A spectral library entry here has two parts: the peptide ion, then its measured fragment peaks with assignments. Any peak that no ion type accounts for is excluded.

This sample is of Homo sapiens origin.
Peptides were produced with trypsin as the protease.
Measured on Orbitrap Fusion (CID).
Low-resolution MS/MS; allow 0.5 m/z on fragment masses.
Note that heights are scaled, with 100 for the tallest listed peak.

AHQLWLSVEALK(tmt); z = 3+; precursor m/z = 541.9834
345.30 [4%](y4²⁺) 376.20 [82%](y1) 377.23 [27%](y1+i) 468.59 [12%](b8²⁺)
489.32 [34%](y2) 490.28 [14%](y2+i) 533.09 [45%](b9²⁺) 536.33 [43%](p-H2O³⁺)
560.21 [35%](y3) 561.33 [12%](y3+i) 568.79 [100%](b10²⁺) 616.21 [22%](b11-H2O²⁺ or b11-NH3²⁺)
624.71 [30%](b11²⁺) 689.36 [12%](y4) 749.27 [5%](b6) 1135.45 [4%](b10)
Confidence: secure